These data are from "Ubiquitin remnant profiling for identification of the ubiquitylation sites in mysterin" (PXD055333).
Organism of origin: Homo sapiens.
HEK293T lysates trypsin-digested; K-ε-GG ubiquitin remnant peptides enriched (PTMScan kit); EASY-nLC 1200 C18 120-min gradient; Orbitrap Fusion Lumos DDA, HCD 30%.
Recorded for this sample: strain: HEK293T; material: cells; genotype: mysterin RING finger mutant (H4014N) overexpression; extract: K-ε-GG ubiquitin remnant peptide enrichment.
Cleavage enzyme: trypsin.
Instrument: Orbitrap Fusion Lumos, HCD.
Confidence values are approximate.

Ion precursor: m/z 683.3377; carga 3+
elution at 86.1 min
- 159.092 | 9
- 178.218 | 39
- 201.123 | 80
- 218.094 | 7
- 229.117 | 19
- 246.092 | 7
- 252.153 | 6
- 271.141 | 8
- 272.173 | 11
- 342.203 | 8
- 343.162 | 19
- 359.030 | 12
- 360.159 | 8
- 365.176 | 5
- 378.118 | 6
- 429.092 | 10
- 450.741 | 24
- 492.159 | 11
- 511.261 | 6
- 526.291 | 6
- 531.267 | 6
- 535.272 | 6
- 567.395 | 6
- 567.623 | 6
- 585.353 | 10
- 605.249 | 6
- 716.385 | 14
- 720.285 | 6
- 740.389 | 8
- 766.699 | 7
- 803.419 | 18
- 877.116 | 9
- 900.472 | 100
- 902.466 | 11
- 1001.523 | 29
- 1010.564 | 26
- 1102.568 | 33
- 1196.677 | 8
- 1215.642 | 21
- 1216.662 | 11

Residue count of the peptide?
It contains 17 residues.

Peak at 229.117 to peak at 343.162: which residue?
That is a gap of 114.045, so it matches asparagine (N) (residue mass 114.043).

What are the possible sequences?
1. DINMMDILTTPSMAK[GG]PR - 99%

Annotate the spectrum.
272.173 -> y2, 585.353 -> y4, 716.385 -> y5, 803.419 -> y6, 900.472 -> y7, 450.741 -> y7 2+, 1001.523 -> y8, 1102.568 -> y9, 1215.642 -> y10, 229.117 -> b2, 343.162 -> b3, 605.249 -> b5, 201.123 -> a2, 218.094 -> int. NM-CO, 246.092 -> int. NM, 342.203 -> int. DIL, 360.159 -> int. MDI, 378.118 -> int. MMD, 492.159 -> int. NMMD

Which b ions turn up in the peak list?
b2, b3 and b5.